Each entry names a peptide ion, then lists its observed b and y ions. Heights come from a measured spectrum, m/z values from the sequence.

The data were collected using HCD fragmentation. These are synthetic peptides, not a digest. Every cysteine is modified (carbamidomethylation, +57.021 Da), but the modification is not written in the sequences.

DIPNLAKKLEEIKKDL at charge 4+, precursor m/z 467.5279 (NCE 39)
Ion at 132.102, int. 571 y1
Ion at 229.118, int. 736 b2
Ion at 247.129, int. 307 y2
Ion at 308.705, int. 99 y5²⁺
Ion at 375.224, int. 999 y3
Ion at 498.296, int. 77 b13³⁺
Ion at 503.319, int. 867 y4
Ion at 514.647, int. 121 y13³⁺
Ion at 546.998, int. 714 y14³⁺
Ion at 558.337, int. 230 y9²⁺
Ion at 579.337, int. 77 b15³⁺
Ion at 616.403, int. 198 y5
Ion at 622.385, int. 373 y10²⁺
Ion at 657.903, int. 680 y11²⁺
Ion at 714.445, int. 373 y12²⁺
Ion at 745.445, int. 307 y6
Ion at 771.467, int. 637 y13²⁺
Ion at 874.488, int. 296 y7
Ion at 987.572, int. 263 y8
Ion at 1115.667, int. 274 y9
Ion at 1243.762, int. 77 y10

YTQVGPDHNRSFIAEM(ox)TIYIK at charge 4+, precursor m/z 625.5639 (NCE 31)
Ion at 147.113, int. 999 y1
Ion at 260.197, int. 519 y2
Ion at 265.118, int. 659 b2
Ion at 392.717, int. 60 y6²⁺
Ion at 393.177, int. 260 b3
Ion at 423.260, int. 799 y3
Ion at 468.221, int. 60 b12³⁺
Ion at 492.245, int. 40 b4
Ion at 536.344, int. 280 y4
Ion at 580.303, int. 80 y14³⁺
Ion at 628.294, int. 80 b11²⁺
Ion at 637.392, int. 539 y5
Ion at 670.003, int. 539 y17³⁺
Ion at 701.829, int. 300 b12²⁺
Ion at 703.026, int. 340 y18³⁺
Ion at 745.712, int. 180 y19³⁺
Ion at 758.371, int. 360 b13²⁺
Ion at 779.395, int. 559 y20³⁺
Ion at 784.427, int. 440 y6
Ion at 793.889, int. 380 b14²⁺
Ion at 801.421, int. 180 y13²⁺
Ion at 858.410, int. 340 b15²⁺
Ion at 869.951, int. 380 y14²⁺
Ion at 913.470, int. 240 y7
Ion at 931.928, int. 80 b16²⁺
Ion at 975.991, int. 80 y16²⁺
Ion at 984.507, int. 260 y8
Ion at 1004.501, int. 679 y17²⁺
Ion at 1054.036, int. 280 y18²⁺

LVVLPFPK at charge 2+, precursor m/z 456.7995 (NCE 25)
Ion at 213.160, int. 410 b2
Ion at 244.166, int. 90 y2
Ion at 312.228, int. 90 b3
Ion at 400.257, int. 20 y7²⁺
Ion at 425.312, int. 10 b4
Ion at 488.287, int. 270 y4
Ion at 601.371, int. 160 y5
Ion at 700.439, int. 999 y6
Ion at 799.508, int. 100 y7

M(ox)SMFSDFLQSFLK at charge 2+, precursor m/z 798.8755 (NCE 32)
Ion at 147.113, int. 240 y1
Ion at 235.075, int. 999 b2
Ion at 260.197, int. 280 y2
Ion at 366.115, int. 829 b3
Ion at 407.265, int. 160 y3
Ion at 494.297, int. 430 y4
Ion at 513.184, int. 50 b4
Ion at 622.356, int. 250 y5
Ion at 735.440, int. 230 y6
Ion at 882.508, int. 230 y7
Ion at 997.535, int. 240 y8
Ion at 1084.567, int. 599 y9
Ion at 1231.636, int. 440 y10
Ion at 1362.676, int. 110 y11
Ion at 1449.708, int. 70 y12

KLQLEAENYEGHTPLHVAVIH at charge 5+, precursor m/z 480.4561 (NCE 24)
Ion at 156.077, int. 285 y1
Ion at 242.186, int. 32 b2
Ion at 269.161, int. 32 y2
Ion at 306.689, int. 95 b5²⁺
Ion at 338.200, int. 63 y6²⁺
Ion at 342.208, int. 32 b6²⁺
Ion at 370.245, int. 380 b3
Ion at 394.224, int. 79 y11³⁺
Ion at 437.239, int. 111 y12³⁺
Ion at 439.266, int. 63 y4
Ion at 483.329, int. 555 b4
Ion at 491.593, int. 285 y13³⁺
Ion at 493.793, int. 48 y9²⁺
Ion at 505.248, int. 32 b13³⁺
Ion at 529.607, int. 698 y14³⁺
Ion at 538.335, int. 63 y5
Ion at 572.622, int. 333 y15³⁺
Ion at 590.833, int. 111 y11²⁺
Ion at 596.301, int. 999 y16³⁺
Ion at 612.372, int. 270 b5
Ion at 639.315, int. 127 y17³⁺
Ion at 655.354, int. 143 y12²⁺
Ion at 683.409, int. 159 b6
Ion at 736.886, int. 63 y13²⁺
Ion at 793.907, int. 48 y14²⁺
Ion at 812.451, int. 32 b7
Ion at 885.531, int. 32 y8

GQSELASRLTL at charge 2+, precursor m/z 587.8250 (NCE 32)
Ion at 132.102, int. 90 y1
Ion at 186.087, int. 470 b2
Ion at 233.150, int. 140 y2
Ion at 273.119, int. 100 b3
Ion at 402.162, int. 30 b4
Ion at 502.335, int. 60 y4
Ion at 589.367, int. 340 y5
Ion at 660.404, int. 759 y6
Ion at 773.488, int. 509 y7
Ion at 829.416, int. 80 b8
Ion at 902.531, int. 320 y8
Ion at 942.500, int. 100 b9
Ion at 989.563, int. 999 y9
Ion at 1043.548, int. 30 b10

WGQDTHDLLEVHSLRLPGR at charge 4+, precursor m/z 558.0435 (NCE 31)
Ion at 175.119, int. 80 y1
Ion at 244.108, int. 40 b2
Ion at 312.523, int. 70 y8³⁺
Ion at 329.193, int. 40 y3
Ion at 345.545, int. 60 y9³⁺
Ion at 356.235, int. 20 y6²⁺
Ion at 388.560, int. 10 y10³⁺
Ion at 399.751, int. 120 y7²⁺
Ion at 420.667, int. 10 b7²⁺
Ion at 426.254, int. 30 y11³⁺
Ion at 442.277, int. 30 y4
Ion at 468.280, int. 310 y8²⁺
Ion at 487.194, int. 10 b4
Ion at 517.815, int. 390 y9²⁺
Ion at 547.978, int. 230 y14³⁺
Ion at 581.660, int. 240 y15³⁺
Ion at 582.336, int. 789 y10²⁺
Ion at 620.003, int. 150 y16³⁺
Ion at 638.878, int. 470 y11²⁺
Ion at 662.689, int. 70 y17³⁺
Ion at 666.678, int. 30 b17³⁺
Ion at 681.696, int. 999 y18³⁺
Ion at 695.420, int. 330 y12²⁺
Ion at 752.933, int. 549 y13²⁺
Ion at 821.463, int. 120 y14²⁺
Ion at 871.987, int. 60 y15²⁺
Ion at 929.500, int. 70 y16²⁺

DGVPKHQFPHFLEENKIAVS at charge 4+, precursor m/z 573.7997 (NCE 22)
Ion at 106.050, int. 526 y1
Ion at 173.056, int. 53 b2
Ion at 205.118, int. 105 y2
Ion at 272.124, int. 158 b3
Ion at 430.884, int. 105 b11³⁺
Ion at 468.579, int. 105 b12³⁺
Ion at 511.593, int. 210 b13³⁺
Ion at 554.607, int. 158 b14³⁺
Ion at 572.288, int. 158 b10²⁺
Ion at 631.377, int. 53 y6
Ion at 635.320, int. 53 b16³⁺
Ion at 645.823, int. 105 b11²⁺
Ion at 674.358, int. 999 y17³⁺
Ion at 692.367, int. 105 y12²⁺
Ion at 696.694, int. 368 b18³⁺
Ion at 729.716, int. 841 b19³⁺
Ion at 889.463, int. 105 y8

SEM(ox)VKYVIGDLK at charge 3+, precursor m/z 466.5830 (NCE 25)
Ion at 147.113, int. 120 y1
Ion at 217.082, int. 320 b2
Ion at 260.197, int. 729 y2
Ion at 273.168, int. 160 y5²⁺
Ion at 296.144, int. 20 b5²⁺
Ion at 322.703, int. 30 y6²⁺
Ion at 364.117, int. 170 b3
Ion at 375.224, int. 30 y3
Ion at 377.676, int. 90 b6²⁺
Ion at 404.234, int. 20 y7²⁺
Ion at 427.210, int. 90 b7²⁺
Ion at 432.245, int. 759 y4
Ion at 463.186, int. 160 b4
Ion at 468.282, int. 80 y8²⁺
Ion at 483.752, int. 20 b8²⁺
Ion at 517.816, int. 100 y9²⁺
Ion at 545.329, int. 999 y5
Ion at 569.776, int. 40 b10²⁺
Ion at 591.281, int. 110 b5
Ion at 591.334, int. 939 y10²⁺
Ion at 644.398, int. 170 y6
Ion at 655.855, int. 140 y11²⁺
Ion at 754.344, int. 380 b6
Ion at 807.461, int. 120 y7
Ion at 853.412, int. 310 b7
Ion at 935.556, int. 20 y8